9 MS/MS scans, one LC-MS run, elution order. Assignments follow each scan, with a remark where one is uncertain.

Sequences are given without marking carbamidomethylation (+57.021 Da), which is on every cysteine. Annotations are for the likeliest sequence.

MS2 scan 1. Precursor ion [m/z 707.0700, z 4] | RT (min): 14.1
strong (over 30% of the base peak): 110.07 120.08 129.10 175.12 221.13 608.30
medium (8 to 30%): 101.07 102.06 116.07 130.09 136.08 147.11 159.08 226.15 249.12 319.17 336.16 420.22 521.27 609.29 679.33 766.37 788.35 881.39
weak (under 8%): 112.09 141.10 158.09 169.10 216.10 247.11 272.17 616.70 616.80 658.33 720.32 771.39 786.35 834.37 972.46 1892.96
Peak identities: 175.12 -> y1 +R, 319.17 -> y3 +GS, 420.22 -> y4 +T, 521.27 -> y5 +T, 608.30 -> y6 +S, 679.33 -> y7 +A, 766.37 -> y8 +S, 881.39 -> y9 +D, 249.12 -> b2 +TF, 336.16 -> b3 +S, 158.09 -> y1-NH3, 221.13 -> a2, 159.08 -> int. SA, 216.10 -> int. SQ, 101.07 -> imm. Q, 112.09 -> imm. R-NH3, 120.08 -> imm. F, 136.08 -> imm. Y
Possible peptides: {"TFSAQTDKYRGDTSQAADDSASTTGSR isolated at M+1": "85%", "other": "15%"}
Order not shown by the fragments: T1-F2, A4-D18, G25-S26

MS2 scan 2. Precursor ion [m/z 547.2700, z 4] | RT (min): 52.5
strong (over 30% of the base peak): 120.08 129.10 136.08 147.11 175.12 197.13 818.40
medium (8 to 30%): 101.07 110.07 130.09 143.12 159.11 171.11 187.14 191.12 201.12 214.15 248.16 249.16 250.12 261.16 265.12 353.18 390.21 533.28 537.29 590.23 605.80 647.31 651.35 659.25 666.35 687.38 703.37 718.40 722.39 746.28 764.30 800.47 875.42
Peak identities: 147.11 -> y1 +K, 248.16 -> y2 +T, 718.40 -> y7, 605.80 -> y11++, 590.23 -> b5, 764.30 -> b7 +SS, 129.10 -> y1-H2O, 130.09 -> y1-NH3, 201.12 -> y4-NH3++, 703.37 -> y13-NH3++, 659.25 -> b6-H2O, 746.28 -> b7-H2O, 120.08 -> imm. F
Possible peptides: {"RESCGSSVLTDFEGKDVATK": "90%"}
Order not shown by the fragments: R1-G5, V8-L9, T10-E13, G14-A18

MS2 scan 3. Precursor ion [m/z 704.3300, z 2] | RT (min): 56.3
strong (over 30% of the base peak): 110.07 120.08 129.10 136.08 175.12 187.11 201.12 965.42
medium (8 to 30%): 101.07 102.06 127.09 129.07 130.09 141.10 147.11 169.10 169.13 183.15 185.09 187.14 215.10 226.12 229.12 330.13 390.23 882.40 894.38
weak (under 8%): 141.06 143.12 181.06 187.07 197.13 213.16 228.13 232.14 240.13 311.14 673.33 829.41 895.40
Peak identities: 147.11 -> y1 +K, 390.23 -> y4 +GSV, 894.38 -> y9, 965.42 -> y10 +A, 215.10 -> b2 +DV, 330.13 -> b3 +N[+0.9840], 129.10 -> y1-H2O, 130.09 -> y1-NH3, 187.11 -> a2
Possible peptides: {"DVN[+0.9840]LASCAADGSVK": "75%", "DVNLASCAADGSVK isolated at M+1": "15%"}
Either deamidation, or the instrument picked a heavier isotope.

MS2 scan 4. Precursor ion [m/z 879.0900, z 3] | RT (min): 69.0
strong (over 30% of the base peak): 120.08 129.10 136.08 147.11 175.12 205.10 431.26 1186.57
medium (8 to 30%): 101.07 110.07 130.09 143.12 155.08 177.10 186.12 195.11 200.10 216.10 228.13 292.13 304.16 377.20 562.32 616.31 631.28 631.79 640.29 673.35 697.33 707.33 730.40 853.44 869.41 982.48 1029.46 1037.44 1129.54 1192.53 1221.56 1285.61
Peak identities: 147.11 -> y1 +K, 377.20 -> y3 +TE, 562.32 -> y5 +GK, 853.44 -> y7 +YQ, 982.48 -> y8 +E, 1129.54 -> y9 +F, 1186.57 -> y10 +G, 205.10 -> b2 +FG, 304.16 -> b3 +V, 1192.53 -> b10, 640.29 -> b11++ +S, 129.10 -> y1-H2O, 130.09 -> y1-NH3, 673.35 -> y6-NH3, 631.28 -> b11-H2O++, 177.10 -> a2, 186.12 -> int. GK, 216.10 -> int. QS, 228.13 -> int. VQ, 292.13 -> int. YQ, 101.07 -> imm. Q, 120.08 -> imm. F, 136.08 -> imm. Y
Possible peptides: {"FGVQM[+15.9949]DRVDQSAVGFEYQGKTEK": "99%"}
Order not shown by the fragments: F1-G2, Q4-Q10, A12-V13, Y17-Q18, G19-K20, T21-E22

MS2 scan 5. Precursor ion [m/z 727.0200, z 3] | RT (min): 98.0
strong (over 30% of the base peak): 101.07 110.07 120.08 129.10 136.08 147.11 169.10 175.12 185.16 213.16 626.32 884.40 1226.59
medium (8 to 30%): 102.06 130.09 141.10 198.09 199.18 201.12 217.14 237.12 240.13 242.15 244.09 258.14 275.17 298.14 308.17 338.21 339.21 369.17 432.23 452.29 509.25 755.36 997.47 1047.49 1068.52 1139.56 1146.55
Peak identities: 175.12 -> y1 +R, 432.23 -> y3 +AW, 626.32 -> y5 +GH, 755.36 -> y6 +E, 884.40 -> y7 +E, 997.47 -> y8 +L, 1068.52 -> y9 +A, 1139.56 -> y10 +A, 1226.59 -> y11 +S, 213.16 -> b2 +VI, 369.17 -> y6-H2O++, 185.16 -> a2, 141.10 -> int. PA-CO, 169.10 -> int. PA, 298.14 -> int. PAE, 101.07 -> imm. Q, 102.06 -> imm. E, 110.07 -> imm. H
Possible peptides: {"VIEN[+0.9840]PAEAQSAALEEGHAWR": "70%", "VIENPAEAQ[+0.9840]SAALEEGHAWR": "25%"}
Same sequence; the site is what is uncertain.

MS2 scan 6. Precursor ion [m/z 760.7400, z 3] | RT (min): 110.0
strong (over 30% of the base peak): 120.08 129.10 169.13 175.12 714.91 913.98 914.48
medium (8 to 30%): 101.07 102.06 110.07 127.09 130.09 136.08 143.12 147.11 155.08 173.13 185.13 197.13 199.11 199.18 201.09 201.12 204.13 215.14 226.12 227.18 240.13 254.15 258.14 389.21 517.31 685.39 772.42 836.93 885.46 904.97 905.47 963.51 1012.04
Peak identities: 175.12 -> y1 +R, 714.91 -> y12++, 772.42 -> y13++ +N[+0.9840], 836.93 -> y14++ +E, 885.46 -> y15++ +P, 913.98 -> y16++ +G, 963.51 -> y17++ +V, 1012.04 -> y18++ +P, 258.14 -> b3 +SGL, 904.97 -> y16-H2O++, 905.47 -> y16-NH3++, 240.13 -> b3-H2O, 254.15 -> int. PVG, 102.06 -> imm. E, 914.48 -> y16++ isotope
Possible peptides: {"SGLPVGPEN[+0.9840]GVELSKEELIRR": "90%"}
Order not shown by the fragments: S1-L3, G10-R20

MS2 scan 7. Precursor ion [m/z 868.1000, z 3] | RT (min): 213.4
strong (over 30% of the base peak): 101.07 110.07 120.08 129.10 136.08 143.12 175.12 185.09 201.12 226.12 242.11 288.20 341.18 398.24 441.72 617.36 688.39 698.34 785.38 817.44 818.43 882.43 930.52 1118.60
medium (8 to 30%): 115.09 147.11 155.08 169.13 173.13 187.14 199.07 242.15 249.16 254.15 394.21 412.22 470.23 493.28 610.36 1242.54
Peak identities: 175.12 -> y1 +R, 288.20 -> y2 +L, 617.36 -> y5 +SLE, 688.39 -> y6 +A, 817.44 -> y7 +E, 930.52 -> y8 +L, 1118.60 -> y10 +ST, 412.22 -> b4, 610.36 -> b6 +VV, 1242.54 -> b12, 394.21 -> b4-H2O, 493.28 -> b5-H2O, 169.13 -> a2, 101.07 -> imm. Q
Possible peptides: {"VPQSVVDEEDSGLQSTLEASLELR isolated at M+1": "85%", "VPQSVVDEEDSGLQ[+0.9840]STLEASLELR": "5%"}
Either deamidation, or the instrument picked a heavier isotope.
Order not shown by the fragments: V1-S4, D7-G12, L13-Q14, S15-T16, S20-E22

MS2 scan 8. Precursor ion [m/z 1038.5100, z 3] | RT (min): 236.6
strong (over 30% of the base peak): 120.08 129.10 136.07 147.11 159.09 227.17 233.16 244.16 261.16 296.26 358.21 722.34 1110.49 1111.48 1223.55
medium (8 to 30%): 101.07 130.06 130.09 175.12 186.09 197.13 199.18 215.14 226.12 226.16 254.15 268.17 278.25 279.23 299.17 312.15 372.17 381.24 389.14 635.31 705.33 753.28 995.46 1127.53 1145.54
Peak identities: 147.11 -> y1 +K, 244.16 -> y2 +P, 358.21 -> y3 +N, 635.31 -> y5 +NY, 722.34 -> y6 +S, 995.46 -> y8 +CL, 1110.49 -> y9 +D, 1223.55 -> y10 +L, 227.17 -> b2 +LL, 1145.54 -> b10, 129.10 -> y1-H2O, 130.09 -> y1-NH3, 226.16 -> y2-H2O, 705.33 -> y6-NH3, 381.24 -> b4-H2O, 1127.53 -> b10-H2O, 199.18 -> a2, 186.09 -> int. GQ, 197.13 -> int. LT-H2O, 215.14 -> int. LT, 233.16 -> int. IF-CO, 261.16 -> int. IF, 299.17 -> int. ALN, 372.17 -> int. WGQ, 389.14 -> int. LDC, 101.07 -> imm. Q, 120.08 -> imm. F, 136.07 -> imm. Y, 159.09 -> imm. W
Possible peptides: {"LLTALNECTEWGQIFILDCLSNYNPK isolated at M+1": "90%"}
Order not shown by the fragments: T3-E10, W11-I16, C19-L20, N22-Y23

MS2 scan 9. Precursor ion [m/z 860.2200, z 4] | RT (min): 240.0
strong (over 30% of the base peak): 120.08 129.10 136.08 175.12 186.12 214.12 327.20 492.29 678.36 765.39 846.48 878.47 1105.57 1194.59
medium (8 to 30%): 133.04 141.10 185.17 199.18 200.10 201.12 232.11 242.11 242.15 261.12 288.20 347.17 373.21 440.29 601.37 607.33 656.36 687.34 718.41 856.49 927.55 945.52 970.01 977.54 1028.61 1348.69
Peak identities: 175.12 -> y1 +R, 492.29 -> y4 +VFA, 607.33 -> y5 +D, 678.36 -> y6 +A, 765.39 -> y7 +S, 878.47 -> y8 +L, 977.54 -> y9 +V, 1194.59 -> y11 +GC, 970.01 -> y18++, 214.12 -> b2 +NV, 327.20 -> b3 +L, 440.29 -> b4 +I, 186.12 -> a2, 201.12 -> int. LS, 261.12 -> int. PY, 373.21 -> int. ITSA, 687.34 -> int. PYVNNV, 120.08 -> imm. F, 133.04 -> imm. C(cam), 136.08 -> imm. Y
Possible peptides: {"NVLITSALPYVNNVPHLGNIIGCVLSADVFAR isolated at M+1": "85%", "other": "15%"}
Order not shown by the fragments: N1-V2, T5-V14, P15-I21, G22-C23, V29-A31

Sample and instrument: The sample material stems from Homo sapiens. Recorded for this sample: strain: HUVEC (primary human umbilical vein endothelial cells); material: endothelial cells; treatment: interleukin 1-beta; extract: nuclear protein fraction; method: label-free DDA, Q Exactive. The digest was prepared with trypsin. Precursors were fragmented using HCD.